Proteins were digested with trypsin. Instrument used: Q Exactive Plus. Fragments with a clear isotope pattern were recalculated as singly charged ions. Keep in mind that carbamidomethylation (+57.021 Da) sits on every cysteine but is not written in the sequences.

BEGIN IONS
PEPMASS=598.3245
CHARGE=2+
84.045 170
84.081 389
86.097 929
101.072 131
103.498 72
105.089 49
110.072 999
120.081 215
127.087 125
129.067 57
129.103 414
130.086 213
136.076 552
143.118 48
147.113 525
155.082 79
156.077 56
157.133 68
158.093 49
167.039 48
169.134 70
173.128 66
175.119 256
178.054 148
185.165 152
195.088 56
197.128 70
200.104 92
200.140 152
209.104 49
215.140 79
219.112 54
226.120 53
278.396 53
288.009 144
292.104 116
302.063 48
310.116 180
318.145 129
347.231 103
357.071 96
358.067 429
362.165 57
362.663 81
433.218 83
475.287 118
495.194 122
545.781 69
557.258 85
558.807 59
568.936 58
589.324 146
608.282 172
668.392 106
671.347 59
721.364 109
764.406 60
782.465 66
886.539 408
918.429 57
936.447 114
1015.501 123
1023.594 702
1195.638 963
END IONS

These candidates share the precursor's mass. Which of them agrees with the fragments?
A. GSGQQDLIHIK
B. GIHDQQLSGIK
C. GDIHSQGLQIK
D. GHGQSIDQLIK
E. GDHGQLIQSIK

Best fit: E
Count of matched b and y ions: 2 for A, 2 for B, 3 for C, 3 for D and 10 for E.

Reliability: 99%
Peaks accounted for: 147.11: y1, 347.23: y3, 475.29: y4, 886.54: y8, 1023.59: y9, 310.12: b3, 495.19: b5, 608.28: b6, 721.36: b7, 936.45: b9, 129.10: y1-H2O, 130.09: y1-NH3, 292.10: b3-H2O, 918.43: b9-H2O, 589.32: parent-H2O++, 1195.64: parent, 195.09: internal HG, 84.05: imm. Q-NH3, 84.08: imm. K-NH3, 86.10: imm. L/I, 101.07: imm. Q, 110.07: imm. H